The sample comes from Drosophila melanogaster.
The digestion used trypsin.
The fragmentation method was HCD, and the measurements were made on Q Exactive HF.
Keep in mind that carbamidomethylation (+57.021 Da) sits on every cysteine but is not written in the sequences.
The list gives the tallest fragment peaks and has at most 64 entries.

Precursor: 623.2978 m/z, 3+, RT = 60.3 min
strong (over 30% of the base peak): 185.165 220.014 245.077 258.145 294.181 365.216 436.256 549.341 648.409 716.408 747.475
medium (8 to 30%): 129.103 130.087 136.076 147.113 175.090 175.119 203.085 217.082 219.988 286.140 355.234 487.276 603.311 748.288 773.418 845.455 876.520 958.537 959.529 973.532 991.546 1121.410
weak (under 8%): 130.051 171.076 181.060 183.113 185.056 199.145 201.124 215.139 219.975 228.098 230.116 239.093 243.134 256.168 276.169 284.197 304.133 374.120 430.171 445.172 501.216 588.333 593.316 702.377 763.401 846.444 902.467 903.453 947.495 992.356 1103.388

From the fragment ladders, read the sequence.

Converting the precursor at m/z 623.2978 (3+) to neutral mass gives 1866.872 Da.

The y ladder begins at 19.018 (water plus a proton) and is read from the C-terminus:
y1 147.113: +128.095 = K
y2 294.181: +147.068 = F
y3 365.216: +71.035 = A
y4 436.256: +71.040 = A
y5 549.341: +113.085 = L/I
y6 648.409: +99.068 = V
y7 747.475: +99.066 = V
y8 876.520: +129.045 = E
y9 991.546: +115.026 = D
Step from the final y ion to the whole peptide (MH+): 876.33 = unidentified residues

The b ions, taken from the N-terminus, build up from a proton (1.007):
b2 203.085: +202.078 = a gap that could be A + M, or D + S, or T + T
b3 304.133: +101.048 = T
b 748.288: +444.155 = unidentified residues
b 992.356: +244.068 = a gap that could be D + E
b 1121.410: +129.054 = E

Joining the ladders at b 748.288 and y 991.546: 129.05 = E

Combined: <gap 202.078>T<gap 444.155>EDEVVLAAFK. These steps give only the mass of each gap. Each L may be isoleucine.

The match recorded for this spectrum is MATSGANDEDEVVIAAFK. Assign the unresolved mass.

Gap 202.078 -> MA (202.078)
Gap 444.155 -> SGAND (444.160)
The peptide's calculated mass is 1866.867 Da.

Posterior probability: 99%
Annotated peaks: 147.11 is y1 | 294.18 is y2 | 365.22 is y3 | 183.11 is y3^2+ | 436.26 is y4 | 549.34 is y5 | 648.41 is y6 | 747.48 is y7 | 876.52 is y8 | 991.55 is y9 | 203.09 is b2 | 304.13 is b3 | 748.29 is b8 | 992.36 is b10 | 1121.41 is b11 | 129.10 is y1-H2O | 130.09 is y1-NH3 | 276.17 is y2-H2O | 973.53 is y9-H2O | 487.28 is y9-H2O^2+ | 430.17 is b5-H2O | 501.22 is b6-H2O | 1103.39 is b11-H2O | 175.09 is a2 | 199.15 is VV internal | 217.08 is DE-CO internal | 245.08 is DE internal | 256.17 is IAA internal | 284.20 is VIA internal | 355.23 is VIAA internal | 374.12 is EDE internal